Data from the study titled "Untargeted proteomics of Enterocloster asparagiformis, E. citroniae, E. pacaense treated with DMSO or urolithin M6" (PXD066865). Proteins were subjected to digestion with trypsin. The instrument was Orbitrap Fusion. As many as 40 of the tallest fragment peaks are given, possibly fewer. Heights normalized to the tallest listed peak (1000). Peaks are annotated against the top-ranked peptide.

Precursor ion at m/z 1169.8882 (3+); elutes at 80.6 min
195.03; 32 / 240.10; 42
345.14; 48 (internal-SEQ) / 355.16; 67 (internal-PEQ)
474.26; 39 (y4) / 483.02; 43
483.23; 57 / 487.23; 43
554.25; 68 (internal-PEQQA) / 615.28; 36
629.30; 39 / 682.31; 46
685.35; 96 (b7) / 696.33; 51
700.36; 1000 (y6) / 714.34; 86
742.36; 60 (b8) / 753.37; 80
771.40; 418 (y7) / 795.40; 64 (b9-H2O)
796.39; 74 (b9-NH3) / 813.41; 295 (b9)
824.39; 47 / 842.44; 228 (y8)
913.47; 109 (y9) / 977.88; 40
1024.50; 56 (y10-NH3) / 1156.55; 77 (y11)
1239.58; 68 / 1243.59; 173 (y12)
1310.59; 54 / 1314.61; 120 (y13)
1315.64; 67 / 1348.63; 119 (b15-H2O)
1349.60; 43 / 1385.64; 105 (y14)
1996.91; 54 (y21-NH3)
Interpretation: AVVSEQAGAPEQAAGQAAASEQAAASDQAAAPEQQAK - 0.90
Elemental formula: C143H231N45O58 | Calculated mass: 3506.6510 Da | Precursor mass error: -2.3 ppm | Protein match: Ribonuclease J (WMQ36_02705, A0ABV1D0F7) | Position in protein: 46-82 | Taxon: Enterocloster hominis | Residues whose order the peaks leave open: A1-A7, P10-A23, D27-Q28, P32-E33, Q34-K37